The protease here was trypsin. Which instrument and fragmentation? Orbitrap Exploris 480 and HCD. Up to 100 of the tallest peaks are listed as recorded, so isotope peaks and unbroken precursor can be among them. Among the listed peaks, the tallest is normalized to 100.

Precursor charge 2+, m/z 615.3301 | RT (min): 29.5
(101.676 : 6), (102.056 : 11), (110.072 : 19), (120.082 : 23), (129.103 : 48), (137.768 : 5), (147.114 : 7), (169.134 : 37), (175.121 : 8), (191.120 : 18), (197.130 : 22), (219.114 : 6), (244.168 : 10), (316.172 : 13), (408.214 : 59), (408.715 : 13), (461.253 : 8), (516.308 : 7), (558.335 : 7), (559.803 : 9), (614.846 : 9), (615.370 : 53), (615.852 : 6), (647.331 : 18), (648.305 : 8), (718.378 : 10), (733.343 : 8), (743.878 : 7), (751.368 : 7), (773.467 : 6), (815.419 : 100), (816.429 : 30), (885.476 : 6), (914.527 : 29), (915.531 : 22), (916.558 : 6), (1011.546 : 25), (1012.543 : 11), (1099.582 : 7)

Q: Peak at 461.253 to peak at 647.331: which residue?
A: The match is tryptophan (W): gap 186.078, residue mass 186.079.

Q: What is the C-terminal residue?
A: Arginine, i.e. R.

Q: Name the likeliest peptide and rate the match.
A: AFPVPAWGQTR
Assignment confidence: 99%

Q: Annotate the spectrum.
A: 120.082 (immonium F), 169.134 (int. PV-CO), 175.121 (y1), 191.120 (a2), 197.130 (int. PV), 219.114 (b2), 316.172 (b3), 408.214 (y7^2), 408.715 (y7^2 isotope), 461.253 (y4), 647.331 (y5), 718.378 (y6), 815.419 (y7), 816.429 (y7 isotope), 1011.546 (y9), 1012.543 (y9 isotope)

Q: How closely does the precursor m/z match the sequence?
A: The theoretical value, m/z 615.3249, yields a relative error of +8.4 ppm.

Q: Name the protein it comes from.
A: Peptidase M16 (C3Y92_12385, A0A4P6HLB9, Solidesulfovibrio carbinolicus), residues 684 to 694.

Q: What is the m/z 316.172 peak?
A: m/z 316.172 is identified as b3, representing the first 3 residues (AFP), charge 1+.